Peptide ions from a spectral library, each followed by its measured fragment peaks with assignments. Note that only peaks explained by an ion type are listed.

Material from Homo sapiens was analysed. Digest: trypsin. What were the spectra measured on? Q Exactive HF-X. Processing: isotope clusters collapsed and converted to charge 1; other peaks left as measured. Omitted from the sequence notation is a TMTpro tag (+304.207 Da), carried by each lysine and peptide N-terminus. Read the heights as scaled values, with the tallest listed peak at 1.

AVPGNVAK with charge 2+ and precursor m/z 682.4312
pico 269.125 intens. 0.095 [int PGN]; pico 305.214 intens. 0.167 [cleaved tag]; pico 348.256 intens. 0.169 [a1]; pico 368.193 intens. 0.074 [int VPGN]; pico 376.252 intens. 1.000 [b1]; pico 439.231 intens. 0.041 [int PGNVA]; pico 447.326 intens. 0.171 [a2]; pico 451.320 intens. 0.304 [y1]
pico 475.321 intens. 0.738 [b2]; pico 522.358 intens. 0.251 [y2]; pico 621.427 intens. 0.070 [y3]; pico 735.470 intens. 0.047 [y4]; pico 743.438 intens. 0.108 [b5]; pico 792.491 intens. 0.053 [y5]; pico 842.507 intens. 0.076 [b6]; pico 872.518 intens. 0.031 [y6-NH3]
pico 889.544 intens. 0.808 [y6]; pico 913.544 intens. 0.055 [b7]; pico 988.612 intens. 0.078 [y7]; pico 1363.855 intens. 0.303 [parent]
Confidence: 0.99